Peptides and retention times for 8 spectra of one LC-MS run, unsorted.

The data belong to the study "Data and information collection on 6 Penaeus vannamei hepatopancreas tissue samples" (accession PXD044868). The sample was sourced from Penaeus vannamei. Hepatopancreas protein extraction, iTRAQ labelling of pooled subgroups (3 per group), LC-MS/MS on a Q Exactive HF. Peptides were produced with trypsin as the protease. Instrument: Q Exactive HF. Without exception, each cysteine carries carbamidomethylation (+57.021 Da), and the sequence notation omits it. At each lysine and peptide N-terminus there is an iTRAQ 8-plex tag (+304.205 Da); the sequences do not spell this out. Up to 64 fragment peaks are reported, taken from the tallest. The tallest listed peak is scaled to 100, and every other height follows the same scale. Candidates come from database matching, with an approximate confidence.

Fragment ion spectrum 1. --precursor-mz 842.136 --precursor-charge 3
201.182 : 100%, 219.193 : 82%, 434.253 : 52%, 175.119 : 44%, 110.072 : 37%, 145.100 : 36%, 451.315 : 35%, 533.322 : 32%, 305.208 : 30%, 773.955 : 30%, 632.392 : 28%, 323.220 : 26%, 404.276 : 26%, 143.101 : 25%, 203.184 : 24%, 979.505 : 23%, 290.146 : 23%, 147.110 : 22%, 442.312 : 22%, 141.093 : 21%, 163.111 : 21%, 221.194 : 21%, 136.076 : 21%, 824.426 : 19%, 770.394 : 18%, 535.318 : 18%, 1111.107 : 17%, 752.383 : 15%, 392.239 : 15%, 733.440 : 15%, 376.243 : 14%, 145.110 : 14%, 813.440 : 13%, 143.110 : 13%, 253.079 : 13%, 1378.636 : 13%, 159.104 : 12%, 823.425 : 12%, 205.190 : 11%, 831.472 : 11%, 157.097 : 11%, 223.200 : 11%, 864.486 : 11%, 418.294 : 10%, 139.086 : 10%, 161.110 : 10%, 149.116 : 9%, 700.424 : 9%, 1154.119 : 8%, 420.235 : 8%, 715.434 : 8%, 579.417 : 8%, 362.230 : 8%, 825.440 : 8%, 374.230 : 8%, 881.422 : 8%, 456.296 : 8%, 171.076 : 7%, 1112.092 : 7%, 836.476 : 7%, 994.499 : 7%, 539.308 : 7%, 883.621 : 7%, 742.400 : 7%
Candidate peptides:
#1 EVVTMNFSGSGLDKK 90%
Annotated peaks:
451.315: y1
883.621: y2
442.312: y2^2+
700.424: y8^2+
773.955: y9^2+
434.253: b1
533.322: b2
632.392: b3
733.440: b4
864.486: b5
715.434: b4-H2O
836.476: prec-NH3^3+
RT: 38.4 min

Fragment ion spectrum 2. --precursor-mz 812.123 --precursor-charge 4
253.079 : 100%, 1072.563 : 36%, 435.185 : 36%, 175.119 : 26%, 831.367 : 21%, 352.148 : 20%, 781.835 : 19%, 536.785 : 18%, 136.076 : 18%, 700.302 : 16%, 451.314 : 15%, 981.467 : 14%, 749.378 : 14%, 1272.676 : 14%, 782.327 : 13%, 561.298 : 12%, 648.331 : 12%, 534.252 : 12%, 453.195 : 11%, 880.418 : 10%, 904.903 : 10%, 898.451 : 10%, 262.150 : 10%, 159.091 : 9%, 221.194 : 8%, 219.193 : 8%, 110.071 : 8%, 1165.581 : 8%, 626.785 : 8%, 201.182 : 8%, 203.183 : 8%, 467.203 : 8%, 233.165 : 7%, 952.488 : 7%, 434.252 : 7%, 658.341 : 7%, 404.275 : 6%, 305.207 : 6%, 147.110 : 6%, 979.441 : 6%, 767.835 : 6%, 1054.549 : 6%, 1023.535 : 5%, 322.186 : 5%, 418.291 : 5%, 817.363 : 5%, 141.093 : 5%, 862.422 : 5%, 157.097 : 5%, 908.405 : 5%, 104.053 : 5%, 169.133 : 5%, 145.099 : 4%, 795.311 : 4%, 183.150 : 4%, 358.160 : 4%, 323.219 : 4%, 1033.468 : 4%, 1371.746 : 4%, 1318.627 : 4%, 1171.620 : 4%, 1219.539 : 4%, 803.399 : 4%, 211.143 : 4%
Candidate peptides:
#1 ESHPHDMNM(+15.99)YVFIEDVTMTSGIESR 90%
#2 ESHPHDM(+15.99)NMYVFIEDVTMTSGIESR 10%
The site of the modification is ambiguous.
Annotated peaks, assuming the first:
175.119: y1
262.150: y2
561.298: y5
648.331: y6
749.378: y7
880.418: y8
981.467: y9
434.252: b1
658.341: b3
626.785: b8^2+
700.302: b9^2+
467.203: b9^3+
781.835: b10^2+
831.367: b11^2+
904.903: b12^2+
358.160: internal IED
104.053: Imm-M
110.071: Imm-H
136.076: Imm-Y
RT: 49.1 min

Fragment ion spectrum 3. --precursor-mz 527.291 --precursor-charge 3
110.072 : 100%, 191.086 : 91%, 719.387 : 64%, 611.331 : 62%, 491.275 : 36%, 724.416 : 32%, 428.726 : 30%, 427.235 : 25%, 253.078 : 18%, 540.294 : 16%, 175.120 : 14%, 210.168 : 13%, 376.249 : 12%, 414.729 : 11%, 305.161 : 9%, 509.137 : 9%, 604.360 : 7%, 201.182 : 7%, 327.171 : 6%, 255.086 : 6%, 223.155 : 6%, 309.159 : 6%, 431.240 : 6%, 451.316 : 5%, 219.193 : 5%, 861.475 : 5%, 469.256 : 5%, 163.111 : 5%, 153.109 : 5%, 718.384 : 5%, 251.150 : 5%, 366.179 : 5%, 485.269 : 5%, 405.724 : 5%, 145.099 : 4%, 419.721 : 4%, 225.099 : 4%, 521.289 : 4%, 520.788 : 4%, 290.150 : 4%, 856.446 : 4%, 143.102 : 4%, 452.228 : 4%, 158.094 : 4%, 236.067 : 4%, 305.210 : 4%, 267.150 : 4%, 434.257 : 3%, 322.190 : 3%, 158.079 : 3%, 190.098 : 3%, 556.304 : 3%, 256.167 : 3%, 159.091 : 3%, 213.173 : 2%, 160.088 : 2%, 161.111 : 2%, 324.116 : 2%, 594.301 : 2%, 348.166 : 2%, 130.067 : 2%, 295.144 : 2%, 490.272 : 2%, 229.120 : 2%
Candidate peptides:
#1 ADLDHLAAFFR 99%
Annotated peaks:
175.120: y1
322.190: y2
469.256: y3
540.294: y4
611.331: y5
724.416: y6
861.475: y7
431.240: y7^2+
376.249: b1
491.275: b2
604.360: b3
719.387: b4
856.446: b5
428.726: b5^2+
485.269: b6^2+
520.788: b7^2+
556.304: b8^2+
158.094: y1-NH3
305.161: y2-NH3
452.228: y3-NH3
594.301: y5-NH3
419.721: b5-H2O^2+
521.289: prec-H2O^3+
223.155: internal HL-CO
229.120: internal DL
251.150: internal HL
256.167: internal LAA
267.150: internal FF-CO
290.150: internal AAF
295.144: internal FF
366.179: internal LDH
110.072: Imm-H
RT: 52.2 min

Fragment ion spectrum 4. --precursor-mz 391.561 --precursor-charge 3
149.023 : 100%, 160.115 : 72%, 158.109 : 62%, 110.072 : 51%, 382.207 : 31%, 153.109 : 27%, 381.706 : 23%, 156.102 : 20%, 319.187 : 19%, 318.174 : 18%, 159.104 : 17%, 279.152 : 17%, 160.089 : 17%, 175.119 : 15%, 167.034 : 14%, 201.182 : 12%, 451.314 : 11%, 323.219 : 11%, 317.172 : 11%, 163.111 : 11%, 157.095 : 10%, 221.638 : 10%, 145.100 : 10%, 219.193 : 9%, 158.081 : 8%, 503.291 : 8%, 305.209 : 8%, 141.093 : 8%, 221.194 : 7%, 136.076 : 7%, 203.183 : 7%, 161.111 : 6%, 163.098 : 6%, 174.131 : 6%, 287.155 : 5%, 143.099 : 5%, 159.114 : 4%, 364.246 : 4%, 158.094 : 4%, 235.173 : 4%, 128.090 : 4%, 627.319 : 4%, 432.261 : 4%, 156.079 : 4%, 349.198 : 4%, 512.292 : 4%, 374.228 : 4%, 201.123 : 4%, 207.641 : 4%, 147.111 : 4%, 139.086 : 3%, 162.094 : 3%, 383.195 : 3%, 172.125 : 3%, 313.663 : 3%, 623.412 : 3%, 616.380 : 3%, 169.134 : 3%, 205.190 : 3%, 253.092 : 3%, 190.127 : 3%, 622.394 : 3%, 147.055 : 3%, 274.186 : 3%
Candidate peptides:
#1 HDLAISGR 99%
Annotated peaks:
175.119: y1
160.089: y3^2+
503.291: y5
616.380: y6
221.638: b1^2+
279.152: b2^2+
158.094: y1-NH3
110.072: Imm-H
305.209: cleaved tag
RT: 20.9 min

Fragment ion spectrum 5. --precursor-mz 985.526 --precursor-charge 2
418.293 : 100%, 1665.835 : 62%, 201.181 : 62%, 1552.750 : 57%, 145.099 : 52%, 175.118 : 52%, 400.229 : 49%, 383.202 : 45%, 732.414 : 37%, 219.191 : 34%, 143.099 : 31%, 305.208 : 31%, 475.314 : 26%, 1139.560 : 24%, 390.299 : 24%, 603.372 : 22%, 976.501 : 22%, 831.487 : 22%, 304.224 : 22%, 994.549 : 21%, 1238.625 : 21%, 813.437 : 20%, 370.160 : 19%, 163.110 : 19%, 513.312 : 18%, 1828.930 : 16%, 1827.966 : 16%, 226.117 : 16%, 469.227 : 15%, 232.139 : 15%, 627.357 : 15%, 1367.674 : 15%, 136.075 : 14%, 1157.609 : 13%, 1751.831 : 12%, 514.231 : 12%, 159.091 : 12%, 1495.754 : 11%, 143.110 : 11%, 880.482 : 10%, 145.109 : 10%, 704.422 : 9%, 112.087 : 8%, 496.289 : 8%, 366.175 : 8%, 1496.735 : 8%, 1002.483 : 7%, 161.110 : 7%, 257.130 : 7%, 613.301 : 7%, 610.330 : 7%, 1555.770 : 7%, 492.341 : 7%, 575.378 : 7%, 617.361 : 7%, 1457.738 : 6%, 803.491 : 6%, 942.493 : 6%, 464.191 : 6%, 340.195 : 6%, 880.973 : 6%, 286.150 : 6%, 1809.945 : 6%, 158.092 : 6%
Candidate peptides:
#1 LGQEVYYWNLPQR 99%
Annotated peaks:
175.118: y1
400.229: y3
513.312: y4
627.357: y5
813.437: y6
976.501: y7
1139.560: y8
1238.625: y9
1367.674: y10
1552.750: y12
418.293: b1
475.314: b2
603.372: b3
732.414: b4
831.487: b5
994.549: b6
1157.609: b7
1457.738: b9
158.092: y1-NH3
286.150: y2-NH3
383.202: y3-NH3
496.289: y4-NH3
610.330: y5-NH3
390.299: a1
575.378: a3
704.422: a4
803.491: a5
226.117: internal PQ
464.191: internal YWN
112.087: Imm-R-NH3
136.075: Imm-Y
159.091: Imm-W
RT: 49.5 min

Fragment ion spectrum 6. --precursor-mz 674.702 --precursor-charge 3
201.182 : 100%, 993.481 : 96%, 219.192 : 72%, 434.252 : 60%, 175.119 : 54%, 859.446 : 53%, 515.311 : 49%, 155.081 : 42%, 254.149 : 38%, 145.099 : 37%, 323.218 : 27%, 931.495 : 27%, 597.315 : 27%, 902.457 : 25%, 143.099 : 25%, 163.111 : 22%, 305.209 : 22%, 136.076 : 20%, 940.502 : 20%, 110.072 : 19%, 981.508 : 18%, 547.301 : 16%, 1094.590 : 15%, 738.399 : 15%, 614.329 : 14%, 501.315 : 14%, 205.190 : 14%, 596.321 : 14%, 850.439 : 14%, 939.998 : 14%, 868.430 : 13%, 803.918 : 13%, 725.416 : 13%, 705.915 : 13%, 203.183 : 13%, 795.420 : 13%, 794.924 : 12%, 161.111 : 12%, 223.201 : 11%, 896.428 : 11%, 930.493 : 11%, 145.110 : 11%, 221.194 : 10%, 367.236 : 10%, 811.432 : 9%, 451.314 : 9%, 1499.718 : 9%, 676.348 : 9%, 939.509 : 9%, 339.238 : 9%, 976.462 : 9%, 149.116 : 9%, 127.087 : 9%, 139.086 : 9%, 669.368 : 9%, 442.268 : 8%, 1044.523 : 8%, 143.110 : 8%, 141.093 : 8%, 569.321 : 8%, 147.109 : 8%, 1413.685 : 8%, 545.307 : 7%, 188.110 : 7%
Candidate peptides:
#1 EYKPGYEMLQR 99%
Annotated peaks:
175.119: y1
547.301: y4
676.348: y5
896.428: y7
993.481: y8
794.924: y10^2+
434.252: b1
597.315: b2
515.311: b3^2+
738.399: b7^2+
803.918: b8^2+
976.462: y8-NH3
569.321: a2
136.076: Imm-Y
795.420: y10^2+ M+1
RT: 32.9 min

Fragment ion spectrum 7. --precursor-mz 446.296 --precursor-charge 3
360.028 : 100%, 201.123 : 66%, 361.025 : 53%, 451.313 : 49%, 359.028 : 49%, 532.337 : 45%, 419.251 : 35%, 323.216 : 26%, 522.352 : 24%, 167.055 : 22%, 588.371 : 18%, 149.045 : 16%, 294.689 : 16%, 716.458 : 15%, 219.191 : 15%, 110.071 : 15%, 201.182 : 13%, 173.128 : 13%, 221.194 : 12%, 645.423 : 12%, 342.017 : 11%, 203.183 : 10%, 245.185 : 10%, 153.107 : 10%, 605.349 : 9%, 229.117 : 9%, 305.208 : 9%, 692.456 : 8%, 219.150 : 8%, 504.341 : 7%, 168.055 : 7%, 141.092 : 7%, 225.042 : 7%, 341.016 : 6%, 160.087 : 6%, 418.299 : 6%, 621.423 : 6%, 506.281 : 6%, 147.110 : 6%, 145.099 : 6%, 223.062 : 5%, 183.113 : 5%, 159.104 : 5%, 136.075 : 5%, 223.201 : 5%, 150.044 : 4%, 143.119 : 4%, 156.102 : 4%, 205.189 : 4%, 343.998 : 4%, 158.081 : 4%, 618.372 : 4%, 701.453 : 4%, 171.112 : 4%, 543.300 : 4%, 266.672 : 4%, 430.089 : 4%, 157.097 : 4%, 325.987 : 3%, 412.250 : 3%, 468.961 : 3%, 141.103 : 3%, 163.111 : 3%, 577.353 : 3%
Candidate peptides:
#1 NILAVAK 99%
Annotated peaks:
451.313: y1
522.352: y2
621.423: y3
692.456: y4
419.251: b1
532.337: b2
645.423: b3
716.458: b4
504.341: a2
RT: 37.1 min

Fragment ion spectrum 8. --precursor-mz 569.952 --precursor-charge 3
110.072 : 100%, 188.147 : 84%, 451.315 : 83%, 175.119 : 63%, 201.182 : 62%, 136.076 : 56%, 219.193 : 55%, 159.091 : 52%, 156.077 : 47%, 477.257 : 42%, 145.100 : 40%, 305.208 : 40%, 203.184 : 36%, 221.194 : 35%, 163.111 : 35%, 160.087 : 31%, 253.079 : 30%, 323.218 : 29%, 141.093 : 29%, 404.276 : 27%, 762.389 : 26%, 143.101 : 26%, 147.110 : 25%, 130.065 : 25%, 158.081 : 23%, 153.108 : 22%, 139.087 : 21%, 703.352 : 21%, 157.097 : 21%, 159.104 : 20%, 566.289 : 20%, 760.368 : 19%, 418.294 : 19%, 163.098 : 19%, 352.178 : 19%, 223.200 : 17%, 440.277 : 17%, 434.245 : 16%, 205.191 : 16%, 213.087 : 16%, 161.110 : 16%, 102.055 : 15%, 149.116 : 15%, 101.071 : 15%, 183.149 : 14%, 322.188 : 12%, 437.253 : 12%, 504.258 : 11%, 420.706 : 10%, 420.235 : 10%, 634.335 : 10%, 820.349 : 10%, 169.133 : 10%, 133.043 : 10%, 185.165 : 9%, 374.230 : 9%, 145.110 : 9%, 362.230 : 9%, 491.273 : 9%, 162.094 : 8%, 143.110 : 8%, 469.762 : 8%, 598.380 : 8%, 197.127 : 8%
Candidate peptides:
#1 GDIGDWGHEYVR 99%
Annotated peaks:
175.119: y1
437.253: y3
566.289: y4
703.352: y5
352.178: y5^2+
760.368: y6
362.230: b1
477.257: b2
762.389: b5
102.055: Imm-E
110.072: Imm-H
136.076: Imm-Y
159.091: Imm-W
RT: 36.3 min